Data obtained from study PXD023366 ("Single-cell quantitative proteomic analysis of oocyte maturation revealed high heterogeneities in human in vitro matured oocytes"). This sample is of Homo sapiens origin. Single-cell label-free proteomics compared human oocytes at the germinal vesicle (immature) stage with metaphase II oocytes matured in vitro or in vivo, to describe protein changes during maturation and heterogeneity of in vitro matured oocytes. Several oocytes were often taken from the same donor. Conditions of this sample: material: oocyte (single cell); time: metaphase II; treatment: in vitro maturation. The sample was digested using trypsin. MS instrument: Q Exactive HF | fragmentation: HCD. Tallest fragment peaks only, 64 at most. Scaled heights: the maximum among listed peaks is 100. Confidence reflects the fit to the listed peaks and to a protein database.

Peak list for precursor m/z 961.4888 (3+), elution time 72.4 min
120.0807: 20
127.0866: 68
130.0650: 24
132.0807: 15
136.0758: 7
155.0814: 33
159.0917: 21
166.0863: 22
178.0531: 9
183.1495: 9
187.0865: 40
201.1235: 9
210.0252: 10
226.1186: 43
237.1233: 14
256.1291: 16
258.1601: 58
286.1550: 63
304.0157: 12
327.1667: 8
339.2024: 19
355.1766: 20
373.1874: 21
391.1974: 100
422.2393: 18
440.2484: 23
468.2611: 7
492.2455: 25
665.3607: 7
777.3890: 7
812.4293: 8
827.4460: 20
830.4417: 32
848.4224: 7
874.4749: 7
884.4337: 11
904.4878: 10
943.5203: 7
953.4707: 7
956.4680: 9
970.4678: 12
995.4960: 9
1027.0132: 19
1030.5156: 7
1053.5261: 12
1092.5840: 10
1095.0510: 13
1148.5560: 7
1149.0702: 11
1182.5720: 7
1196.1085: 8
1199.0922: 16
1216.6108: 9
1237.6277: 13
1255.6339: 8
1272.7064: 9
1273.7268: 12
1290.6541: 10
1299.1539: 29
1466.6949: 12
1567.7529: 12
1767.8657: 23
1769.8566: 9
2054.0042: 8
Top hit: VWSLTGQVAEDRFPESHLPIQTPGAF, 90%
Elemental formula: C132H196N34O39 | Intensity explained: 64% | Bond coverage: 9 of 25 | Observed mass: 2881.445 Da
Annotation:
  120.0807 Imm-F
  127.0866 PG-CO internal
  155.0814 PG internal
  159.0917 Imm-W
  166.0863 y1
  201.1235 SL internal
  226.1186 PGA internal
  237.1233 y2
  256.1291 TPG internal
  258.1601 a2
  286.1550 b2
  327.1667 QTP internal
  339.2024 PIQ internal
  355.1766 b3-H2O
  373.1874 b3
  391.1974 y4
  440.2484 PIQT internal
  468.2611 b4-H2O
  492.2455 y5
  812.4293 y8-H2O
  830.4417 y8
  943.5203 y9
  970.4678 b17^2
  1027.0132 b18^2
  1196.1085 b21^2
  1199.0922 y22^2
  1237.6277 b22-H2O^2
  1255.6339 y23^2
  1299.1539 y24^2